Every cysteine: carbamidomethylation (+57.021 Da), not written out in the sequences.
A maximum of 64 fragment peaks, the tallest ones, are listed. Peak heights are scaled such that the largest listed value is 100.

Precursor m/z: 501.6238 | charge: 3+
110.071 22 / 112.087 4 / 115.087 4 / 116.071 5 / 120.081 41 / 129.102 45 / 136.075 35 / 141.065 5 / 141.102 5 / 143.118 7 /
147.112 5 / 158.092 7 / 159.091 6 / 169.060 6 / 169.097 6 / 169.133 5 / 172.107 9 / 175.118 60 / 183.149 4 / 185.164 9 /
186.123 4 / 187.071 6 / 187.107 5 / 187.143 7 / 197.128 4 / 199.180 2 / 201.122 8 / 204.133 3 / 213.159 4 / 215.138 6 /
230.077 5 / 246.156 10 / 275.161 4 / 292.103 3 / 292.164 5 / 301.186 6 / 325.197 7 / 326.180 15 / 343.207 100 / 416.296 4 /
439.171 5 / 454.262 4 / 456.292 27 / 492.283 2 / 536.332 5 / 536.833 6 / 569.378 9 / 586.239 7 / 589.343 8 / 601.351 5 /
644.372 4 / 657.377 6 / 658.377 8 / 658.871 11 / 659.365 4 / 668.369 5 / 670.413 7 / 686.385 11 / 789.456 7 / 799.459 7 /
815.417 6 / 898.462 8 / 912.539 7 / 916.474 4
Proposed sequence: EGLYKLETLIPAR [99%]
Modified residues: none; Formula: C69H115N17O20; Error: -0.6 ppm; Share of listed intensity explained: 55%; Bonds covered: 9 of 12; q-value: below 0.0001; Order not shown by the fragments: E1-G2, L3-K5
Annotated peaks: immonium R-NH3 at 112.087; immonium Y at 136.075; int. PA-CO at 141.102; y1-NH3 at 158.092; b2-H2O at 169.060; int. PA at 169.097; y3(2+) at 172.107; y1 at 175.118; b2 at 187.071; int. TL-CO at 187.143; int. TL-H2O at 197.128; int. TL at 215.138; y2 at 246.156; int. YK at 292.164; y3-H2O at 325.197; y3-NH3 at 326.180; y3 at 343.207; y4 at 456.292; y5 at 569.378; y6 at 670.413; b6-H2O at 686.385; y7 at 799.459; b7-H2O at 815.417; y8 at 912.539; b8-H2O at 916.474

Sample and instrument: This sample is of Phaeodactylum tricornutum origin. Conditions of this sample: material: cells. Digest: trypsin. Instrument of acquisition: Q Exactive Plus.